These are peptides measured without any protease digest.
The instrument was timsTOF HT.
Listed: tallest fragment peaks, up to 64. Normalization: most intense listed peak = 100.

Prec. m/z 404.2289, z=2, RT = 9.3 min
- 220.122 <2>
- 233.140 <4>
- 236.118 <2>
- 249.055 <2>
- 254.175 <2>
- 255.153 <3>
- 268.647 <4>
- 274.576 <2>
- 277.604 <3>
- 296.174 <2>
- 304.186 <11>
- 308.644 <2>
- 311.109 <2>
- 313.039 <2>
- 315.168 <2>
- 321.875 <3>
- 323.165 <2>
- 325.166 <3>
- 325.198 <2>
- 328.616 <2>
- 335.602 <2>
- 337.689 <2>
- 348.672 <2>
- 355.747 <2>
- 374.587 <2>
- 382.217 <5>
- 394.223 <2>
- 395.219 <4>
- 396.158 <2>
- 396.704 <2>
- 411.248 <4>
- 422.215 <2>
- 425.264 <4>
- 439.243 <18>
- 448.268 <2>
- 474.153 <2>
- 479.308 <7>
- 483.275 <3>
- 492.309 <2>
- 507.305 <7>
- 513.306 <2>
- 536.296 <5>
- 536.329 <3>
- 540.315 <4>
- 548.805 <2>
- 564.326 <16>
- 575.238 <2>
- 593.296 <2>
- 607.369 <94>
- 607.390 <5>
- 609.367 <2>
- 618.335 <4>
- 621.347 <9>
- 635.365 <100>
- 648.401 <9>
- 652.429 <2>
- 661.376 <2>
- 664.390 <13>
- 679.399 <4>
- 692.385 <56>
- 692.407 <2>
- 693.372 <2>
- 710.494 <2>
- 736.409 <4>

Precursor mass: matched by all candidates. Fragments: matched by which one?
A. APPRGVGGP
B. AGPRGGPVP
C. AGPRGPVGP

Answer C: AGPRGPVGP. Series b and y, matched ions: 3 for A, 6 for B and 9 for C.

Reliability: 99%
Annotation:
ion	m/z
b5++	220.122
b6++	268.647
b8-H2O++	337.689
b4+	382.217
parent-H2O++	395.219
a5+	411.248
b5-NH3+	422.215
b5+	439.243
internal-PRGPV	507.305
b6+	536.296
internal-PRGPVG	564.326
a7+	607.369
b7-NH3+	618.335
b7+	635.365
a8+	664.390
y7+	679.399
b8+	692.385
y8+	736.409